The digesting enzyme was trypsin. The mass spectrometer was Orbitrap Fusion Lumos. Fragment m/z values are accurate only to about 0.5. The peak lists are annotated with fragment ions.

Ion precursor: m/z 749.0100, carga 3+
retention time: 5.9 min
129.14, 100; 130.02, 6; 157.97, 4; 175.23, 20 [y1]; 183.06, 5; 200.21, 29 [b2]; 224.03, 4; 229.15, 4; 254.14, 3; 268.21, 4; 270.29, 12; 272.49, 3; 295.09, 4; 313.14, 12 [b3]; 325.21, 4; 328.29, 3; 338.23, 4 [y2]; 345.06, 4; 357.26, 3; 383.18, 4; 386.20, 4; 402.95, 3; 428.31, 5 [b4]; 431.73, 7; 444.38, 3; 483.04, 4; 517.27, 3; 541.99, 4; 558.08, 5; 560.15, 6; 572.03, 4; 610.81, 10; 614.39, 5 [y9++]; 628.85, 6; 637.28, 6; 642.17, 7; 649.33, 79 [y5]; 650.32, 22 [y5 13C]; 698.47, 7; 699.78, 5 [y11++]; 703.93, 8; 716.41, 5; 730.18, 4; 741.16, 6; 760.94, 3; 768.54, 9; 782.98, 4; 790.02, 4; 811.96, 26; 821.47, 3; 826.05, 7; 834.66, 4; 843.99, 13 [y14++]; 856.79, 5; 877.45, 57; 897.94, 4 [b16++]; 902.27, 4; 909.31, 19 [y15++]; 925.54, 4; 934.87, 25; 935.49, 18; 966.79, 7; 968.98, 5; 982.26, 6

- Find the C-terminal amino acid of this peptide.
  Arginine (R)

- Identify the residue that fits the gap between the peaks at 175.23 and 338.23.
  The spacing of 163.00 matches tyrosine (Y), whose residue mass is 163.06.

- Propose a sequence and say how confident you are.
  AKIDMSSNNGC(+57.02)M(+15.99)RDPTLYR - confident, 98%

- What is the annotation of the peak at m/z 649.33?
  Ion: y5. m/z: 649.33. Corresponds to the last 5 residues (PTLYR), charge 1+.

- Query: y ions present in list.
  y1, y2, y5, y9, y11, y14 and y15.

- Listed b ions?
  b2, b3, b4 and b16.

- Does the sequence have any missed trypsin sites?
  Missed after K2 and R13; count 2.